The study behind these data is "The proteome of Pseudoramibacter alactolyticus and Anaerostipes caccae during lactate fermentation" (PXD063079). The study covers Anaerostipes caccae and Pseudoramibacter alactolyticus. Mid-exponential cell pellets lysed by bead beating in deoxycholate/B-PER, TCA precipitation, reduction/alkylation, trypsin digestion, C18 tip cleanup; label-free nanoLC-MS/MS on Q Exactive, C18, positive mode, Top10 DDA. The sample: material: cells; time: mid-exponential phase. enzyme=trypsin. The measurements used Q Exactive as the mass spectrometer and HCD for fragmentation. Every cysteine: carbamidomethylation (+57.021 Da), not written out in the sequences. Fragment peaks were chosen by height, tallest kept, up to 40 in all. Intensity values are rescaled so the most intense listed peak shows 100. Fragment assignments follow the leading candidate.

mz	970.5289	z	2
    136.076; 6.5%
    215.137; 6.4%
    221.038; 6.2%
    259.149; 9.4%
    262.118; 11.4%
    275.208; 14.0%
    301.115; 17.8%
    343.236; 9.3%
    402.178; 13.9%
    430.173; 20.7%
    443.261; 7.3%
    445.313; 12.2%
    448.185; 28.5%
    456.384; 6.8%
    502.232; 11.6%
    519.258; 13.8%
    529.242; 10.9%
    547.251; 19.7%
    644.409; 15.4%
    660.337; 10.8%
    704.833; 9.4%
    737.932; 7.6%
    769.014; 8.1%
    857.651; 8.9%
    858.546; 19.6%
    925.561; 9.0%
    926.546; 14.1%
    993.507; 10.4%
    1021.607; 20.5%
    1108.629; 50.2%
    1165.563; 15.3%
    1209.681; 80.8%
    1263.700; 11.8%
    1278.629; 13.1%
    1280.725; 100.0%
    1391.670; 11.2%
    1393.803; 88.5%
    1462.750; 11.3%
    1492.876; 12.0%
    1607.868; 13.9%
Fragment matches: y12 = 1280.73 | y13 = 1393.80 | y11 = 1209.68 | y10 = 1108.63 | b5 = 448.19 | b5-H2O = 430.17 | y9 = 1021.61 | b6 = 547.25 | y8 = 858.55 | internal-GGAD = 301.12 | y6 = 644.41 | b12-H2O = 1165.56 | y2 = 275.21 | a6 = 519.26 | b13-H2O = 1278.63 | y4 = 445.31 | y14 = 1492.88 | y12-NH3 = 1263.70 | b3 = 262.12 | b6-H2O = 529.24 | b7 = 660.34 | y14-H2O++ = 737.93 | imm. Y = 136.08 | internal-TL = 215.14
Best match: FGGADVLATSYTLAQGIKK
Probability: 99%
Modified residues: none
Elemental formula: C88H142N22O27
Calculated monoisotopic mass: 1939.0415 Da
Precursor mass error: +0.9 ppm
Bonds covered: 11 of 18
Measured neutral mass: 1939.043 Da
Order taken from the database: F1-G3, A4-D5, T12-L13, A14-Q15, G16-I17